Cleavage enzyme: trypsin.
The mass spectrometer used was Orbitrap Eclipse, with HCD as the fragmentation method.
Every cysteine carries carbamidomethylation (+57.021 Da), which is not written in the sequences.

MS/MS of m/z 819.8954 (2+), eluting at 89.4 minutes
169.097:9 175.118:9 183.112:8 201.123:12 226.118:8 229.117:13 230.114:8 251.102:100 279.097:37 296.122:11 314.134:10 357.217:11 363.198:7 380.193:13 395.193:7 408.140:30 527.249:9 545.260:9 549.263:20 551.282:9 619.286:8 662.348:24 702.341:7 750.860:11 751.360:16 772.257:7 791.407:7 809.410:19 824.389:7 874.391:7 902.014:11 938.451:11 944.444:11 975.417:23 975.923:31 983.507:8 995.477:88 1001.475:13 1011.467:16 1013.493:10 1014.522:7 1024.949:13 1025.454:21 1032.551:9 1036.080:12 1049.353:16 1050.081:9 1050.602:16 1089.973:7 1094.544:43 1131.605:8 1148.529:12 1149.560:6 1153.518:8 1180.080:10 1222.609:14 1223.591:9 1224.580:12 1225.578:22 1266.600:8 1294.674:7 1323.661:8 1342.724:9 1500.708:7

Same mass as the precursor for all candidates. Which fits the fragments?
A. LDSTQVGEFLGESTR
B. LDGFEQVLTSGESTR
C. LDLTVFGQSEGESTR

It is A, LDSTQVGEFLGESTR. Matched fragment ions of the b and y series: 12 for A, 4 for B and 4 for C.

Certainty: very high
Fragment ions: {"995.477": "y9", "1094.544": "y10", "662.348": "y6", "549.263": "y5", "809.410": "y7", "1222.609": "y11", "229.117": "b2", "201.123": "a2", "938.451": "y8", "175.118": "y1", "527.249": "b5-H2O", "545.260": "b5", "1323.661": "y12", "791.407": "y7-H2O", "363.198": "y3"}
Further peaks fit a co-eluting peptide: DMHGDSEYNIM[+15.9949]FGPDICGPGTK/3 at m/z 819.68, with y6 619.286, b7 772.257, y9 944.444, y10 1001.475